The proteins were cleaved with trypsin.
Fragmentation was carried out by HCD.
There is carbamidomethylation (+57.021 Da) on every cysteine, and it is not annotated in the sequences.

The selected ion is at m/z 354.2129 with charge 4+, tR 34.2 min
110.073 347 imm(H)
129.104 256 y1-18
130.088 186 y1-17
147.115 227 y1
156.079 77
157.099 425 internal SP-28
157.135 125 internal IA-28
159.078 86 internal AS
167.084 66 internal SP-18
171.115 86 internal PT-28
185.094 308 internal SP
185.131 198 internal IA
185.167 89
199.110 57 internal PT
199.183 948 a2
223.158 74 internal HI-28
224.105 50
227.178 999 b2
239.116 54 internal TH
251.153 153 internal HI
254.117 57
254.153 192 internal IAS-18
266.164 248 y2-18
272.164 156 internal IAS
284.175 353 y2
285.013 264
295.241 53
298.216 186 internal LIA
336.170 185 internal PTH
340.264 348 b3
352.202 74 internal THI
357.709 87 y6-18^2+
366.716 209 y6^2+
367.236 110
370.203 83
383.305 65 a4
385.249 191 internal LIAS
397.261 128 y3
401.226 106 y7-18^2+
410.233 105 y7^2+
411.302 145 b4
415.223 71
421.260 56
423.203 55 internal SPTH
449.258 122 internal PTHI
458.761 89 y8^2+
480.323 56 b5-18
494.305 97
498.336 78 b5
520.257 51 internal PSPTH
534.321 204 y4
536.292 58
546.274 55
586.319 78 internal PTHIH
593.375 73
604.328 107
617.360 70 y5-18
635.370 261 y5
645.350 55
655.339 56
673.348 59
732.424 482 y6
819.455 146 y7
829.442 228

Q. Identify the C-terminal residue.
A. Residue: lysine (K).

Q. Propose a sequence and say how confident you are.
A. ILIASPSPTHIHK
P(correct): 0.99

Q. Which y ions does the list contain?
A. y1, y2, y3, y4, y5, y6, y7 and y8.

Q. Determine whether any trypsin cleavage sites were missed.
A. It has none.

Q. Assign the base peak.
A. The peak at m/z 227.178 is b2: the first 2 residues (IL), charge 1+.

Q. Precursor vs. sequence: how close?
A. The calculated m/z is 354.2108, so the error is +6.0 ppm.